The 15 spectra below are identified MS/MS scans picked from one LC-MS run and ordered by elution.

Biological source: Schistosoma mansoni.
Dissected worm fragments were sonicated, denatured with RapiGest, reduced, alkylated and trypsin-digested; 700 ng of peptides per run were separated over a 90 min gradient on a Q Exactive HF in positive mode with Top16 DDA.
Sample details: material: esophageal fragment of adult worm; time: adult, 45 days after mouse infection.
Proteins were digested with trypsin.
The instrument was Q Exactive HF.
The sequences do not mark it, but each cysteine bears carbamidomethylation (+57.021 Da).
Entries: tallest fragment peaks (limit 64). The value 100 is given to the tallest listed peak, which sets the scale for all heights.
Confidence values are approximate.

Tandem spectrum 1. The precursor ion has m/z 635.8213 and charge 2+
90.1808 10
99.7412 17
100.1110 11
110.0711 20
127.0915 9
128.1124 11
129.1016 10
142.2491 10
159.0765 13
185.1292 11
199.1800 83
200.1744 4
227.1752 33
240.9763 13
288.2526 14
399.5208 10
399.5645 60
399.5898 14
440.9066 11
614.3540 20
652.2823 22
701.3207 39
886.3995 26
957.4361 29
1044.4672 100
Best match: LLSANASNSEHK
Probability: 0.90
Modifications: none
Organism: Schistosoma mansoni
Peak assignments:
  110.0711 Imm-H
  129.1016 y1-H2O
  159.0765 internal SA
  199.1800 a2
  227.1752 b2
  701.3207 y6
  886.3995 y8
  957.4361 y9
  1044.4672 y10

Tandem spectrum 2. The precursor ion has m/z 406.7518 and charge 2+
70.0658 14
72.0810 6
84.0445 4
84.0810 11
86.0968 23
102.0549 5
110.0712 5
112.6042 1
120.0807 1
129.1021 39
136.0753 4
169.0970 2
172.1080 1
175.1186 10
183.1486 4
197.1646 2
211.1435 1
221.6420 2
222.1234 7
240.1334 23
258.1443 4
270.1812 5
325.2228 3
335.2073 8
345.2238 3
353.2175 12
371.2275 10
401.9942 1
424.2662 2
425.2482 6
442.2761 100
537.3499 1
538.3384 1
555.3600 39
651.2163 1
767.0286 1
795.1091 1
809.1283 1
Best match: EKLPAVR
Probability: 0.95
Modifications: none
Organism: Schistosoma mansoni
Peak assignments:
  70.0658 Imm-P
  72.0810 Imm-V
  84.0445 Imm-E-H2O
  84.0810 Imm-K-NH3
  86.0968 Imm-L/I
  102.0549 a1
  169.0970 internal PA
  175.1186 y1
  183.1486 internal LP-CO
  211.1435 internal LP
  221.6420 y4 2+
  240.1334 b2-H2O
  258.1443 b2
  345.2238 y3
  353.2175 b3-H2O
  371.2275 b3
  424.2662 y4-H2O
  425.2482 y4-NH3
  442.2761 y4
  538.3384 y5-NH3
  555.3600 y5

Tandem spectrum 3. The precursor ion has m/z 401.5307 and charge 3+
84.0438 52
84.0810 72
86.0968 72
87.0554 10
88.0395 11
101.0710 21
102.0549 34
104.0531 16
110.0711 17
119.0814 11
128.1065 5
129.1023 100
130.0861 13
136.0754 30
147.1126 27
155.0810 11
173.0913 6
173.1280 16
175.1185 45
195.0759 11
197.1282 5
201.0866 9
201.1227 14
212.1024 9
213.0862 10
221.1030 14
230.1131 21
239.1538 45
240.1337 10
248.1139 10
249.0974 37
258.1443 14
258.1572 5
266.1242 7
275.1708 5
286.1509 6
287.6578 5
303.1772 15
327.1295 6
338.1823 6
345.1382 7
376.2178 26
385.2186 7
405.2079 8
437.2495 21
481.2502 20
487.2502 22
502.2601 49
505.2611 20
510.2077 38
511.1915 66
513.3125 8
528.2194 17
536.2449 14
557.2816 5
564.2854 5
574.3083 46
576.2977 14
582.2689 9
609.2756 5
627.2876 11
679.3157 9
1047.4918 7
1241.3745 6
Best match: QHFDVAETQK
Probability: 0.99
Modifications: none
Peak assignments:
  84.0438 Imm-E-H2O
  84.0810 Imm-K-NH3
  88.0395 Imm-D
  101.0710 a1
  102.0549 Imm-E
  110.0711 Imm-H
  129.1023 y1-H2O
  130.0861 y1-NH3
  147.1126 y1
  248.1139 b2-H2O
  249.0974 b2-NH3
  258.1443 y2-NH3
  266.1242 b2
  275.1708 y2
  376.2178 y3
  487.2502 y4-H2O
  505.2611 y4
  510.2077 b4-H2O
  511.1915 b4-NH3
  528.2194 b4
  576.2977 y5
  609.2756 b5-H2O
  627.2876 b5

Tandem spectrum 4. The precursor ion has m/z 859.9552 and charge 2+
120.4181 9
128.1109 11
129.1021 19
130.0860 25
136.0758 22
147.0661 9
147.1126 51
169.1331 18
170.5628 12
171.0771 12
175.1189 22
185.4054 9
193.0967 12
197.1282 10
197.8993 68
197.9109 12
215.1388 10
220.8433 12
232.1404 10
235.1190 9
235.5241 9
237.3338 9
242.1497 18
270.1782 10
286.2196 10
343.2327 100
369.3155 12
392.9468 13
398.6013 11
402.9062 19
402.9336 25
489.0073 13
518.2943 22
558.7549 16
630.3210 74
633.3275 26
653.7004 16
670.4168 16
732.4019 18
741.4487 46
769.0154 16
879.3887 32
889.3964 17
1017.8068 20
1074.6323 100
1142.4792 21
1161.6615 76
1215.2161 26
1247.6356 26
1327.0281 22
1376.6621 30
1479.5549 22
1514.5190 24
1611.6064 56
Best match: SDIQNSPHVAVVEPVK
Probability: 0.99
Modifications: none
Organism: Schistosoma mansoni
Peak assignments:
  129.1021 y1-H2O
  130.0860 y1-NH3
  147.1126 y1
  270.1782 internal VAV
  343.2327 y3
  670.4168 y6
  741.4487 y7
  879.3887 b8
  1074.6323 y10
  1161.6615 y11
  1247.6356 b12
  1376.6621 b13

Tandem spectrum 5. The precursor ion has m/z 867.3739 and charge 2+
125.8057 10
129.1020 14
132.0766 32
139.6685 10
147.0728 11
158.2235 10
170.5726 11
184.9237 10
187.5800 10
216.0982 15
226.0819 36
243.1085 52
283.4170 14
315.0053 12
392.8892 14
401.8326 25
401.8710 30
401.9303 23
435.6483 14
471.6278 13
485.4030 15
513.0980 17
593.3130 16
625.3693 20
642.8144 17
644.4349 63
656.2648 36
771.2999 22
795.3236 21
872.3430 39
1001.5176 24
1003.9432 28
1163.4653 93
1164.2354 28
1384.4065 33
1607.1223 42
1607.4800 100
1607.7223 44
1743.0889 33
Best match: NQTNIYQTDCFSDK
Probability: 0.90
Modifications: only the fixed ones
Peak assignments:
  129.1020 y1-H2O
  226.0819 b2-NH3
  243.1085 b2
  656.2648 y5
  771.2999 y6
  872.3430 y7
  1163.4653 y9

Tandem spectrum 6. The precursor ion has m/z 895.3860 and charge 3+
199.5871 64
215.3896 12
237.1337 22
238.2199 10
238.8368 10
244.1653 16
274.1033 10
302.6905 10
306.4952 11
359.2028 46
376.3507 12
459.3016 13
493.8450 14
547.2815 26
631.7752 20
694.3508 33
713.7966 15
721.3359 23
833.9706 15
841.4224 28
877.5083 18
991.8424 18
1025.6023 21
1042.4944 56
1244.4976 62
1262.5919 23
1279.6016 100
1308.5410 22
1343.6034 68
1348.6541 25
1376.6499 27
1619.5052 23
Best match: VHTDSSTTEGNDPPGM(+15.99)NSFFTSPSR
Probability: 0.90
Modifications: oxidation on M16
Organism: Schistosoma mansoni
Peak assignments:
  237.1337 b2
  359.2028 y3
  547.2815 y5
  694.3508 y6
  841.4224 y7
  1042.4944 y9
  1244.4976 b12
  1279.6016 y12-CH4SO
  1343.6034 y12
  1376.6499 y13-CH4SO

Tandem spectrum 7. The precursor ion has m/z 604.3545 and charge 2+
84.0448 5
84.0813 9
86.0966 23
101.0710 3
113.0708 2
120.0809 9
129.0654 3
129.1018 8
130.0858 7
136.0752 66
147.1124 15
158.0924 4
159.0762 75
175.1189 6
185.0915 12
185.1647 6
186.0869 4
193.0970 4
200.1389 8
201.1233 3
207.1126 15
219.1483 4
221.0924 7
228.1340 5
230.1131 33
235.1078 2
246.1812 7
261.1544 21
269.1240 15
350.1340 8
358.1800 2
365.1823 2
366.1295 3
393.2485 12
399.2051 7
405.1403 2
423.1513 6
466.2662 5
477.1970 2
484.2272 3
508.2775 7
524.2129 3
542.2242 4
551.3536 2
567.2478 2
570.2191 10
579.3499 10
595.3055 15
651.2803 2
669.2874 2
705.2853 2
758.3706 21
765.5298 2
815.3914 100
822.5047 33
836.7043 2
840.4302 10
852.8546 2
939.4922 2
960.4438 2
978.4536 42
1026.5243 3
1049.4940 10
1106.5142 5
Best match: NATVPPTGILPK
Probability: 0.90
Modifications: none
Organism: Schistosoma mansoni
Peak assignments:
  84.0813 Imm-K-NH3
  86.0966 Imm-L/I
  129.1018 y1-H2O
  130.0858 y1-NH3
  147.1124 y1
  158.0924 a2
  186.0869 b2
  269.1240 b3-H2O
  822.5047 y8
Likely interfering peptide: TGAYGYSDFVK (2+, m/z 604.28): b2 159.0762, b3 230.1131, y2 246.1812, y3 393.2485, y4 508.2775, y5 595.3055, y6 758.3706, y7 815.3914, y8 978.4536, y9 1049.4940, y10 1106.5142

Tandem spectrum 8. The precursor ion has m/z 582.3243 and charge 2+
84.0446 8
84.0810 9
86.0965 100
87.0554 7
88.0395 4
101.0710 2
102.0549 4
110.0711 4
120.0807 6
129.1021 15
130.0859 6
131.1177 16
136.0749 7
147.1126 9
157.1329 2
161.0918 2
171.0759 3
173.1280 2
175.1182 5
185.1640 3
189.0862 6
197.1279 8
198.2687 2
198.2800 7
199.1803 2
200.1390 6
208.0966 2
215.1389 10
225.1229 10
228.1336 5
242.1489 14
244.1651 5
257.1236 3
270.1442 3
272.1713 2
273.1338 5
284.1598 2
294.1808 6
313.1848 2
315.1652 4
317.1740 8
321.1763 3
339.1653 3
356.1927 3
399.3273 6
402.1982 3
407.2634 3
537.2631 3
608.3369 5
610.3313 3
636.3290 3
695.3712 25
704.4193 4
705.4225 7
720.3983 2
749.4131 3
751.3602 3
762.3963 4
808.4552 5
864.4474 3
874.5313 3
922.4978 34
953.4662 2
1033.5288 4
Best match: LQNLSSNLFK
Probability: 0.99
Modifications: none
Peak assignments:
  84.0446 Imm-Q-NH3
  84.0810 Imm-K-NH3
  86.0965 Imm-L/I
  87.0554 Imm-N
  101.0710 Imm-Q
  120.0807 Imm-F
  129.1021 y1-H2O
  130.0859 y1-NH3
  147.1126 y1
  200.1390 internal NL-CO
  225.1229 b2-NH3
  228.1336 internal NL
  242.1489 b2
  294.1808 y2
  315.1652 internal NLS
  339.1653 b3-NH3
  356.1927 b3
  402.1982 internal NLSS
  407.2634 y3
  608.3369 y5
  695.3712 y6
  808.4552 y7
  922.4978 y8
  1033.5288 y9-NH3

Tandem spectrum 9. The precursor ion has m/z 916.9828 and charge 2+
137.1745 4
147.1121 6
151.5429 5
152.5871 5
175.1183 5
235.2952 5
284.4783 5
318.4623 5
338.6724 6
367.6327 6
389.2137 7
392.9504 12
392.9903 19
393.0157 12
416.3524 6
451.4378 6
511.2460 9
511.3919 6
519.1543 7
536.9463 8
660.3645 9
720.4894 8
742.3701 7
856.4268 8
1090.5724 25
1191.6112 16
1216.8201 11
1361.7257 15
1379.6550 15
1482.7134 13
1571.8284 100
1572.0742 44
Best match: AAIESGITTDTLTGINQK
Probability: 0.90
Modifications: none
Peak assignments:
  147.1121 y1
  389.2137 y3
  511.2460 b6-H2O
  660.3645 y6
  1090.5724 y10
  1191.6112 y11
  1361.7257 y13

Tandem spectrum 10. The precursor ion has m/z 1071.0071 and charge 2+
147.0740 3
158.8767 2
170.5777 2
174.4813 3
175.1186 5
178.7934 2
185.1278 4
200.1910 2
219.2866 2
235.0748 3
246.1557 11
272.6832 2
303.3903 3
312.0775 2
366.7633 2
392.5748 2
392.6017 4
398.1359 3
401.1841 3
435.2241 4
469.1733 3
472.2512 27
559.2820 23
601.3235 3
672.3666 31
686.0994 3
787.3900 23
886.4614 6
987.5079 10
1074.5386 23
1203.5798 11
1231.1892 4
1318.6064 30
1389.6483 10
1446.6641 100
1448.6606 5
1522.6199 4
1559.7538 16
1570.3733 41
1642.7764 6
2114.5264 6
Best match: AIYSM(+15.99)LGADESTVDLSPEAR
Probability: 0.99
Modifications: oxidation on M5
Organism: Schistosoma mansoni
Peak assignments:
  175.1186 y1
  185.1278 b2
  235.0748 internal SM(+15.99)
  246.1557 y2
  398.1359 internal YSM(+15.99)
  435.2241 b4
  472.2512 y4
  559.2820 y5
  672.3666 y6
  787.3900 y7
  886.4614 y8
  987.5079 y9
  1074.5386 y10
  1203.5798 y11
  1318.6064 y12
  1389.6483 y13
  1446.6641 y14
  1559.7538 y15

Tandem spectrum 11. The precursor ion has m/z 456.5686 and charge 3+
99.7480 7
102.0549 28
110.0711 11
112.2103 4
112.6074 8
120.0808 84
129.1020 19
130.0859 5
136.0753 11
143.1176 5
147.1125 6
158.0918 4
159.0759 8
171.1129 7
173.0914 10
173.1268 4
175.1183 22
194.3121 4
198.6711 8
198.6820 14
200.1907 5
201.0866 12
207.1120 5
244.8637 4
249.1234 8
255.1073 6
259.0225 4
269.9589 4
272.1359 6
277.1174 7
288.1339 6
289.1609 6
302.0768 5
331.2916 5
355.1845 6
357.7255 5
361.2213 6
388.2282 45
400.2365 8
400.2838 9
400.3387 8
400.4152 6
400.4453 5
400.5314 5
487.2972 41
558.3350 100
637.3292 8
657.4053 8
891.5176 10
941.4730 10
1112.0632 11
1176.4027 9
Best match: AEFESFVAVVNR
Probability: 0.99
Modifications: none
Organism: Schistosoma mansoni
Peak assignments:
  102.0549 Imm-E
  120.0808 Imm-F
  143.1176 internal VA-CO
  158.0918 y1-NH3
  171.1129 internal VA
  173.0914 a2
  175.1183 y1
  201.0866 b2
  249.1234 internal EF-CO
  272.1359 y2-NH3
  277.1174 internal EF
  289.1609 y2
  388.2282 y3
  487.2972 y4
  558.3350 y5
  657.4053 y6

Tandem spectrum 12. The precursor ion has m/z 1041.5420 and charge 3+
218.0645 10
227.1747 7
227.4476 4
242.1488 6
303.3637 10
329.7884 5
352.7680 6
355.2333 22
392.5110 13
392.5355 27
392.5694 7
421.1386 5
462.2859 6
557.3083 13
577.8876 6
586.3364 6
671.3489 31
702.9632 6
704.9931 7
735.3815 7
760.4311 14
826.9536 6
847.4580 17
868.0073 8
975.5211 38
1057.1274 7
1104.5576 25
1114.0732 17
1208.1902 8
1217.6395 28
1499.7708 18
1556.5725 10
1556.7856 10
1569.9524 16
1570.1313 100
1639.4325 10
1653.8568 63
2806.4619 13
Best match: LIQISDEPPPPPANPGPGGALEQSSGGTAVLR
Probability: 0.90
Modifications: none
Peak assignments:
  227.1747 b2
  242.1488 internal IQ
  355.2333 b3
  557.3083 internal PPPPPA
  760.4311 y8
  847.4580 y9
  975.5211 y10
  1104.5576 y11
  1114.0732 y24 2+
  1217.6395 y12
  1499.7708 y16
  1556.7856 y17
  1653.8568 y18

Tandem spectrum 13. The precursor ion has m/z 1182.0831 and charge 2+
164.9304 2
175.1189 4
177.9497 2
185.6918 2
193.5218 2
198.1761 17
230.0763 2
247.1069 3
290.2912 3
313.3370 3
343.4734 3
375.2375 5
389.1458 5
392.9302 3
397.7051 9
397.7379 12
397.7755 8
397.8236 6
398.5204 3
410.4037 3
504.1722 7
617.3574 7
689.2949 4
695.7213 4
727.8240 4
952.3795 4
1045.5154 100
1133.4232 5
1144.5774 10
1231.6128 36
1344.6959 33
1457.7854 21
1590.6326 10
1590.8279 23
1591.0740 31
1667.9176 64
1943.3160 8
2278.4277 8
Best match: EYNDSSPIILSVPESDEISIR
Probability: 0.90
Modifications: none
Peak assignments:
  175.1189 y1
  230.0763 internal ND
  375.2375 y3
  389.1458 b3-H2O
  504.1722 b4-H2O
  617.3574 y5
  1045.5154 y9
  1144.5774 y10
  1231.6128 y11
  1344.6959 y12
  1457.7854 y13
  1667.9176 y15

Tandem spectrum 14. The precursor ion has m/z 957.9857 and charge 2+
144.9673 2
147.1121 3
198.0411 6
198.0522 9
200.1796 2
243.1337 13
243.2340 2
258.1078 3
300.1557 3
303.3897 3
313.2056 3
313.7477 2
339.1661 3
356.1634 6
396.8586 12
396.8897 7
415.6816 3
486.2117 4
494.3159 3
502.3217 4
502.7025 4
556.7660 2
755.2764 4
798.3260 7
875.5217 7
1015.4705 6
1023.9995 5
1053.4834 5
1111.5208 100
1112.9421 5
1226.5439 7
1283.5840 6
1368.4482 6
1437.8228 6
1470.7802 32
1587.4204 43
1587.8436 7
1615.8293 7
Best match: (-17.03)-QLNTDNEIEPYIIEIK
Probability: 0.90
Modifications: cyclisation to pyroglutamate on the N-terminus
Organism: Schistosoma mansoni
Peak assignments:
  147.1121 y1
  339.1661 b3
  502.3217 y4
  798.3260 b7
  875.5217 y7

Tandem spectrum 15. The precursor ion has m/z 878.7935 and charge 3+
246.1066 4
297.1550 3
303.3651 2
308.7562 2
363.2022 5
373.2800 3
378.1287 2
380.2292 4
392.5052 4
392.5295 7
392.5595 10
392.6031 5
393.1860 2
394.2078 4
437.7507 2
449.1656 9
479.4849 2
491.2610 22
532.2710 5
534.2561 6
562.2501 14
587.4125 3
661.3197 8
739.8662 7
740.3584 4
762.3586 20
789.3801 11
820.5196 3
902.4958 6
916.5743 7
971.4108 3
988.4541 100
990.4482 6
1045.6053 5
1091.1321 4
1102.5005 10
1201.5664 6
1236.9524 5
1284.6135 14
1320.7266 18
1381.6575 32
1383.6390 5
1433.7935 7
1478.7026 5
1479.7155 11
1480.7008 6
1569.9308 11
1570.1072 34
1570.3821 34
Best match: SGTINGEDASGLVISSTESLETLLIK
Probability: 0.90
Modifications: none
Organism: Schistosoma mansoni
Peak assignments:
  246.1066 b3
  373.2800 y3
  587.4125 y5
  916.5743 y8
  971.4108 b11-H2O
  1045.6053 y9
  1102.5005 b12
  1201.5664 b13
  1320.7266 y12
  1433.7935 y13
Likely interfering peptide: AFDDIVQPIISSLYQQSGAPPPAQPETERDEL (4+, m/z 878.68): b4 449.1656, y4 532.2710, b5 562.2501, b6 661.3197, y6 762.3586, b7 789.3801, y8 988.4541, y12 1381.6575, y13 1478.7026